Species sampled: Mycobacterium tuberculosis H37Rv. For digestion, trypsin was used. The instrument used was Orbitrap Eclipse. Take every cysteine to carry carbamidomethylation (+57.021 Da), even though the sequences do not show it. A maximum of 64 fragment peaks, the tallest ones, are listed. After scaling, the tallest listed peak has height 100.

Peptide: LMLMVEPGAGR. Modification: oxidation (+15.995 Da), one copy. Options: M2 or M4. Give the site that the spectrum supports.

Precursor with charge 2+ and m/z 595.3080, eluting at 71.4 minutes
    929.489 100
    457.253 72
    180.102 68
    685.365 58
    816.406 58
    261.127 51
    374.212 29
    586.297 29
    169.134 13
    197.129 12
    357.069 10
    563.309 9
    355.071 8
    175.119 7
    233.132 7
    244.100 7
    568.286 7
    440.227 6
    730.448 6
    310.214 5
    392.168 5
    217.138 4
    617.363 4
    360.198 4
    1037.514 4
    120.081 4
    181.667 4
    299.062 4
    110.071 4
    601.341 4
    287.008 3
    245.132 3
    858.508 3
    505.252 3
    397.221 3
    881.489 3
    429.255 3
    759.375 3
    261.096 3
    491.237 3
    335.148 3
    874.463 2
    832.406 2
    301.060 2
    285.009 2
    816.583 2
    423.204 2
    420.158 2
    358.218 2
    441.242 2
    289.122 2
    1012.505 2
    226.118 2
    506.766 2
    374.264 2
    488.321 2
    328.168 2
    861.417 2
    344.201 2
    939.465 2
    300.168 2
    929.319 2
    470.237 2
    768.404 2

The observation of b2 at 261.127, y8 at 816.406 and y9 at 929.489 is consistent with M2 and inconsistent with M4. The modification resides on M2; written in full, LM[+15.9949]LMVEPGAGR.

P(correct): 0.99
Assigned peaks: y1 175.119, b2-CH4SO 197.129, int(LM-CO) 217.138, int(PGA) 226.118, a2 233.132, int(LM) 245.132, b2 261.127, b3-CH4SO 310.214, int(LMV) 344.201, y4 360.198, b3 374.212, int(M[+15.9949]LM) 392.168, y5-NH3 440.227, y5 457.253, int(M[+15.9949]LMV) 491.237, b4 505.252, precursor-CH4SO 2+ 563.309, y6-H2O 568.286, y6 586.297, y7 685.365, y8 816.406, y9 929.489